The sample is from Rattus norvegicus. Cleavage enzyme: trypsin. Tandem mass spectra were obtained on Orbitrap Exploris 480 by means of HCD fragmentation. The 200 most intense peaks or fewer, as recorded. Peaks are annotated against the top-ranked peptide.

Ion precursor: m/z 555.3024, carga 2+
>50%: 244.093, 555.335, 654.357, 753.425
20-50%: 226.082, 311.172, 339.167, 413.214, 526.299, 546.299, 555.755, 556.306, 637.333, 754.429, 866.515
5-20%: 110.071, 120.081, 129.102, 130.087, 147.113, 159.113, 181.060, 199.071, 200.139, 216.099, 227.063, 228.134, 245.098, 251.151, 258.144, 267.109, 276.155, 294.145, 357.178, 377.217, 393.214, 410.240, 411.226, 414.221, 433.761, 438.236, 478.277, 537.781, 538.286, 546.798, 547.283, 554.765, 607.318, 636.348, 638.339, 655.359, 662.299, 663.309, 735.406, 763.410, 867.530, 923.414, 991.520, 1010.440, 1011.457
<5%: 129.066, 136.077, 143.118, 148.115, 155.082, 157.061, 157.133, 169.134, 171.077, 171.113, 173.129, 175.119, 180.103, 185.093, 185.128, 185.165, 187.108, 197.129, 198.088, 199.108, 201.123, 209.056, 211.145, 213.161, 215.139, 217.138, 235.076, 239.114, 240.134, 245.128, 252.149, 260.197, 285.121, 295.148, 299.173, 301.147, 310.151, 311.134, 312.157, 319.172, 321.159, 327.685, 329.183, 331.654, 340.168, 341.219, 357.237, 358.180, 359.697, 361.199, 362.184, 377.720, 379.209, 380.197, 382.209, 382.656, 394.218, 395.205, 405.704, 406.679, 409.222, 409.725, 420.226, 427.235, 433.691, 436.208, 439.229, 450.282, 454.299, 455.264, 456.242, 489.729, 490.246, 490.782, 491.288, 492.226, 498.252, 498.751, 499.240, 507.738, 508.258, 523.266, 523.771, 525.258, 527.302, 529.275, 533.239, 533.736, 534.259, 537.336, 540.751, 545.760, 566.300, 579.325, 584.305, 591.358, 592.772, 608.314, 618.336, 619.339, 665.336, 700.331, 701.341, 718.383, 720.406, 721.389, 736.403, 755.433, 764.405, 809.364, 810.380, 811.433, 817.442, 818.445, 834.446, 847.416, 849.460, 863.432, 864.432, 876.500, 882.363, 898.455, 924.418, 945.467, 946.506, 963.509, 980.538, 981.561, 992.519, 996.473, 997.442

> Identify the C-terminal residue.
Lysine (K).

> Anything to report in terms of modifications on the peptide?
No modifications to list.

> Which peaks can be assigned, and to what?
m/z 753.425: y_6
m/z 244.093: b_2
m/z 654.357: y_5
m/z 226.082: b_2-H2O
m/z 754.429: y_6 13C
m/z 556.306: a_5
m/z 413.214: y_3
m/z 526.299: y_4
m/z 866.515: y_7
m/z 637.333: y_5-NH3
m/z 339.167: b_3-H2O
m/z 546.299: precursor-H2O++
m/z 357.178: b_3
m/z 655.359: y_5 13C
m/z 147.113: y_1
m/z 129.102: y_1-H2O
m/z 546.798: precursor-H2O++ 13C
m/z 636.348: y_5-H2O
m/z 276.155: y_2
m/z 258.144: y_2-H2O
m/z 438.236: b_4-H2O
m/z 267.109: HE internal
m/z 110.071: immonium H
m/z 200.139: NI-CO internal
m/z 216.099: a_2
m/z 130.087: y_1-NH3
m/z 433.761: y_7++
m/z 228.134: NI internal
m/z 245.098: b_2 13C
m/z 377.217: y_6++
m/z 638.339: y_5-NH3 13C
m/z 227.063: b_2-NH3
m/z 414.221: y_3 13C
m/z 478.277: VQLH internal
m/z 251.151: LH internal
m/z 527.302: y_4 13C
m/z 755.433: y_6 13C2
m/z 379.209: QLH internal
m/z 239.114: HE-CO internal
m/z 185.165: IV-CO internal
m/z 340.168: b_3-H2O 13C
m/z 490.782: y_8++
m/z 341.219: IVQ internal
m/z 456.242: b_4
m/z 395.205: y_3-H2O
m/z 329.183: a_3
m/z 213.161: IV internal
m/z 566.300: b_5-H2O
m/z 358.180: b_3 13C
m/z 377.720: y_6++ 13C
m/z 491.288: y_8++ 13C
m/z 455.264: NIVQ internal
m/z 327.685: y_5++
m/z 584.305: b_5
m/z 834.446: b_7
m/z 148.115: y_1 13C
m/z 319.172: y_5-NH3++

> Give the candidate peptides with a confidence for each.
ENIVQLHEK
Conf.: 0.99

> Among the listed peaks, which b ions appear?
b2, b3, b4, b5 and b7.

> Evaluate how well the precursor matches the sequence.
With a calculated m/z of 555.3011, the error comes to +2.3 ppm.

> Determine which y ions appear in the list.
y1, y2, y3, y4, y5, y6, y7 and y8.

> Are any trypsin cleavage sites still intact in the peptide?
There are none.